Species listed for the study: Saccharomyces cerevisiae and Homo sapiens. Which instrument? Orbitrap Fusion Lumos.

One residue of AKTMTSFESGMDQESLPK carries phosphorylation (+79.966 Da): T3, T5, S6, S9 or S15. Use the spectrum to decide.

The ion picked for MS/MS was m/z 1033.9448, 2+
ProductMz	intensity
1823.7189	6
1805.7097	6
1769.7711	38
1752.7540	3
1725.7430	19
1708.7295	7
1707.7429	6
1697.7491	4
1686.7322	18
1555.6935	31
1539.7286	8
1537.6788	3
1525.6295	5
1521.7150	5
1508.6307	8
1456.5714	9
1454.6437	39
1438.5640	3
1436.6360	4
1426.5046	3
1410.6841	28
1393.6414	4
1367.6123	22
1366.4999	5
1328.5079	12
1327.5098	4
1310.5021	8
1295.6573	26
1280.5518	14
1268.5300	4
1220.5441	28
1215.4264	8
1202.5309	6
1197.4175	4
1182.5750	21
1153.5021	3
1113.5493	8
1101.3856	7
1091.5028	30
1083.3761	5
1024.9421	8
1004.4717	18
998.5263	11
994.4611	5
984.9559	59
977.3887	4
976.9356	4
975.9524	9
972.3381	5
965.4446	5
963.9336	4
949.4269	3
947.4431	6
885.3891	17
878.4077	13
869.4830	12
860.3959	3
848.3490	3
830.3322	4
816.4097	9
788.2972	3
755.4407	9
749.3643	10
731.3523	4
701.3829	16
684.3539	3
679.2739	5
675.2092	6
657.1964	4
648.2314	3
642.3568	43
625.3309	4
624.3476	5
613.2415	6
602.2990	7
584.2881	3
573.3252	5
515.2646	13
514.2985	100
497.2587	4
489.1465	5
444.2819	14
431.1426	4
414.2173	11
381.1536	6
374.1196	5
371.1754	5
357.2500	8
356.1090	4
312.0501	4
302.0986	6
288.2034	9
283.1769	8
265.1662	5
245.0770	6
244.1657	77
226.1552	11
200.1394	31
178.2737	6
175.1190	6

b3+ at 381.1536, y14+ at 1555.6935 and y15+ at 1686.7322 can be matched with the modification on T3, but not with it on T5. The evidence from y13+ at 1454.6437, y14+ at 1555.6935 and y15+ at 1686.7322 fits T3 and not S6. Fits T3, not S9: y10+ at 1091.5028, y13+ at 1454.6437 and y14+ at 1555.6935. It sits on T3: AKT(ph)MTSFESGMDQESLPK.

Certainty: confident
Annotated peaks:
mz,ion
200.14,b2+
226.16,y2-H2O+
244.17,y2+
283.18,b3-H3PO4+
357.25,y3+
381.15,b3+
414.22,b4-H3PO4+
444.28,y4+
515.26,b5-H3PO4+
573.33,y5+
602.30,b6-H3PO4+
613.24,b5+
684.35,y6-NH3+
701.38,y6+
749.36,b7-H3PO4+
816.41,y7+
878.41,b8-H3PO4+
885.39,y16-H3PO4++
947.44,y8+
965.44,b9-H3PO4+
984.96,prec-H3PO4++
1004.47,y9+
1024.94,prec-H2O++
1091.50,y10+
1153.50,b11-H3PO4+
1202.53,y11-H2O+
1220.54,y11+
1268.53,b12-H3PO4+
1366.50,b12+
1367.61,y12+
1436.64,y13-H2O+
1454.64,y13+
1525.63,b14-H3PO4+
1537.68,y14-H2O+
1555.69,y14+
1686.73,y15+
1725.74,b16-H3PO4+
1769.77,y16-H3PO4+
1805.71,b16-H2O+
1823.72,b16+